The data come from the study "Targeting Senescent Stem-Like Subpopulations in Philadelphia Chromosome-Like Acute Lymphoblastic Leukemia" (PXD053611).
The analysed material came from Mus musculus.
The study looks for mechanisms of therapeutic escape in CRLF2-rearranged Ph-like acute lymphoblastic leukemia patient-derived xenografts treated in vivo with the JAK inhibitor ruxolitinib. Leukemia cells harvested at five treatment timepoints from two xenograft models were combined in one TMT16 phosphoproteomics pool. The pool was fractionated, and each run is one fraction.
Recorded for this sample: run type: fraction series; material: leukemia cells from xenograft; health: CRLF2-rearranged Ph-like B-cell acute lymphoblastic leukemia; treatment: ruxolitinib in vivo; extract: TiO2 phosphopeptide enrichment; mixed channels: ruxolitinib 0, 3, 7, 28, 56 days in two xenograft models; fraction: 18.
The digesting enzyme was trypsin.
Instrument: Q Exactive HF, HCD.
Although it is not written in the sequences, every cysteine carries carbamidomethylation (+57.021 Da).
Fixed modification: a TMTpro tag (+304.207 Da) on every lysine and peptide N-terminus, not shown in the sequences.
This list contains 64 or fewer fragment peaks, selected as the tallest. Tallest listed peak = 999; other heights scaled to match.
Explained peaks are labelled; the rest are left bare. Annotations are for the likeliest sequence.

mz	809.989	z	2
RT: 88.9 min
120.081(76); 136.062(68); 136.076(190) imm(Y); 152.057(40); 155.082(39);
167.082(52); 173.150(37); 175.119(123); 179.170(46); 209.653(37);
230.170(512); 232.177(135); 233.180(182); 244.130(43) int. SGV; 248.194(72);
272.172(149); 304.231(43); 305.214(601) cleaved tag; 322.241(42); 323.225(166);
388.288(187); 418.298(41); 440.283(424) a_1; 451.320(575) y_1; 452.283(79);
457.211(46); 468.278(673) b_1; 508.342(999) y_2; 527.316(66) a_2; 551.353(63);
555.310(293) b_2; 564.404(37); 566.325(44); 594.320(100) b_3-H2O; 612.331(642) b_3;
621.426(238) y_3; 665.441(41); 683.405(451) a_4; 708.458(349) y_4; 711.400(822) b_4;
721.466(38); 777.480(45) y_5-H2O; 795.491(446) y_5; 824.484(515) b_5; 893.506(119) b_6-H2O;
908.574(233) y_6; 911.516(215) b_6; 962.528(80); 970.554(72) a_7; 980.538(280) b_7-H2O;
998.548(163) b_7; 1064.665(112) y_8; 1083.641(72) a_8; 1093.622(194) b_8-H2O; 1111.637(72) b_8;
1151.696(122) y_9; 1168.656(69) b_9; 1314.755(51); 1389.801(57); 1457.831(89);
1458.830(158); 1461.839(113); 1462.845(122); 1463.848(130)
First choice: YSGVLSSIGK (99%)
PTMs: only the fixed ones | Chemical formula: C61[13C]14H125N13[15N]4O21 | Matched intensity: 74% | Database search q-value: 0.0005 | Protein: Mitochondrial carrier homolog 1 (Mtch1, Q791T5) | Position in protein: 233-242 | Protein's organism: Mus musculus | Precursor neutral mass: 1617.963 Da | Residues the ladder does not order: none